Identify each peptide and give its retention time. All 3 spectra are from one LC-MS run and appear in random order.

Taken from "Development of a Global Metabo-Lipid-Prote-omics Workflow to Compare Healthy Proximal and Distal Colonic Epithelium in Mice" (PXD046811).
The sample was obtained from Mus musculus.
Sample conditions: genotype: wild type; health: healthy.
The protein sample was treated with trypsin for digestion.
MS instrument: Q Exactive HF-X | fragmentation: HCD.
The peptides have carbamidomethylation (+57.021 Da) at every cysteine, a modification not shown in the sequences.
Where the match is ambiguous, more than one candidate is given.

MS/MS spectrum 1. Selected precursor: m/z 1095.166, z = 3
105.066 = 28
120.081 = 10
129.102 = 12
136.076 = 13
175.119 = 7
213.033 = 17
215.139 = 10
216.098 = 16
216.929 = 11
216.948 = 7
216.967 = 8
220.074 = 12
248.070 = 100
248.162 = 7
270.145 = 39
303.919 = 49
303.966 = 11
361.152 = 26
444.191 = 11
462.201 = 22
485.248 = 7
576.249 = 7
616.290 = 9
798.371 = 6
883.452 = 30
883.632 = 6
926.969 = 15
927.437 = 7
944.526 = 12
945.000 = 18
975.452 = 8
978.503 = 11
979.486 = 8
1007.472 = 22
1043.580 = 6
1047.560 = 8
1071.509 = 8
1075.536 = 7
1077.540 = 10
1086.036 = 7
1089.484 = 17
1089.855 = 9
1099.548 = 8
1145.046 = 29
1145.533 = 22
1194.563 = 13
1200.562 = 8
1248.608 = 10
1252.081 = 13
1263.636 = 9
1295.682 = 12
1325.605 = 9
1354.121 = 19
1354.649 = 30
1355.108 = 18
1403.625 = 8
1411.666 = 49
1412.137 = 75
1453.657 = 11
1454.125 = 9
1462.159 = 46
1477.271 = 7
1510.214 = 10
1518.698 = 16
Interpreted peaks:
y1 +R	175.119
y3 +FY	485.248
y4 +M	616.290
y8	1099.548
y14 2+	883.452
y15 2+ +S	926.969
y17 2+ +EC	1071.509
y18 2+ +F	1145.046
y19 2+ +V	1194.563
y20 2+ +D	1252.081
y21 2+ +F	1325.605
y22 2+ +G	1354.121
y23 2+ +N(+0.98)	1411.666
y24 2+ +T	1462.159
y25 2+ +L	1518.698
b2 +SC	248.070
b3 +L	361.152
b4 +T	462.201
y24-NH3 2+	1453.657
y25-NH3 2+	1510.214
b4-H2O	444.191
a2	220.074
parent-NH3 3+	1089.484
internal-LT	215.139
immonium F	120.081
immonium Y	136.076
Candidate peptides:
1. SCLTN(+0.98)GFDVFECSPPKTENELLQMFYR [fairly confident]
RT (min): 117.0

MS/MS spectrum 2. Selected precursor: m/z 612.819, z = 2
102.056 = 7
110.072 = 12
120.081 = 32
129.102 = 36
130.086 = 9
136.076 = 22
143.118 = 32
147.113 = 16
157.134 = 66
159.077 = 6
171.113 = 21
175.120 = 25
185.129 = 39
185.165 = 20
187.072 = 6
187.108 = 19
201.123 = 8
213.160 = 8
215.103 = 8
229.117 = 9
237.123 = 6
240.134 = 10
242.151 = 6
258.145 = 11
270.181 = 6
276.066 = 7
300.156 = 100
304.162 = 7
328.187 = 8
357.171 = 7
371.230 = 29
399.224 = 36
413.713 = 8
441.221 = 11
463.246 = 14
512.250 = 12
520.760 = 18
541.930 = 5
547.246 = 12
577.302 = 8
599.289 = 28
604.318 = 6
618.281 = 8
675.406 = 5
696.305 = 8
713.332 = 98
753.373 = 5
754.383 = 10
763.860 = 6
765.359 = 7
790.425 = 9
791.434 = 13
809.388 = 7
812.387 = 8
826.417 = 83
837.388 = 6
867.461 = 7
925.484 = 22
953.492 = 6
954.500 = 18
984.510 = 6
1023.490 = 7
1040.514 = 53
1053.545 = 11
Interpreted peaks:
y1 +R	175.120
y2 +E	304.162
y3 +H	441.221
y5 +SA	599.289
y6 +N	713.332
y6 2+	357.171
y7 +I	826.417
y7 2+	413.713
y8 +V	925.484
y8 2+	463.246
y9 +D	1040.514
y9 2+	520.760
y10 2+ +L	577.302
b2 +AL	185.129
b3 +D	300.156
b4 +V	399.224
y6-NH3	696.305
y7-NH3	809.388
y9-NH3	1023.490
a2	157.134
a4	371.230
internal-SA	159.077
internal-VI-CO	185.165
internal-DV-CO	187.108
internal-LD-CO	201.123
internal-VI	213.160
internal-DV	215.103
internal-LD	229.117
internal-LDV	328.187
immonium E	102.056
immonium H	110.072
Candidate peptides:
1. ALDVINSAHER [confident]
RT (min): 74.7

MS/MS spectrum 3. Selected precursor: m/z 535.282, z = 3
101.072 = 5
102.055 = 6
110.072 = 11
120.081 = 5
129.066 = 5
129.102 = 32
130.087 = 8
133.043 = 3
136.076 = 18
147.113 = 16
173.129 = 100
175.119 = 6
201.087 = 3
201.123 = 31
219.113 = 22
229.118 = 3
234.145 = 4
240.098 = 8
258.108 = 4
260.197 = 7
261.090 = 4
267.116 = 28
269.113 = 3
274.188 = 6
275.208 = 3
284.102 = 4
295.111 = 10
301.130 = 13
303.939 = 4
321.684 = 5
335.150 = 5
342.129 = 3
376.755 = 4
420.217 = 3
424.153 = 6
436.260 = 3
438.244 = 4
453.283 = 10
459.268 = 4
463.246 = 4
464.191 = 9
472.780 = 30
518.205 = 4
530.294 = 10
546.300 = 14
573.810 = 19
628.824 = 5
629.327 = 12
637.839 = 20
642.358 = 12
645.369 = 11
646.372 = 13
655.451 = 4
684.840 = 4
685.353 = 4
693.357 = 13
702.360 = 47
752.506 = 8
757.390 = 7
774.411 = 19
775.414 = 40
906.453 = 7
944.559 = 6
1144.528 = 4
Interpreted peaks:
y1 +K	147.113
y2 +I	260.197
y8	944.559
y8 2+	472.780
y9 2+ +N(+0.98)	530.294
y10 2+ +S	573.810
y11 2+ +Q	637.839
y12 2+ +E	702.360
b2 +SL	201.123
y1-H2O	129.102
y1-NH3	130.087
y11-NH3 2+	629.327
y12-H2O 2+	693.357
a2	173.129
internal-EA	201.087
internal-EQ-H2O	240.098
internal-EQ	258.108
immonium Q	101.072
immonium E	102.055
Candidate peptides:
1. SLEQSN(+0.98)SRLEAQIK [confident]
RT (min): 51.9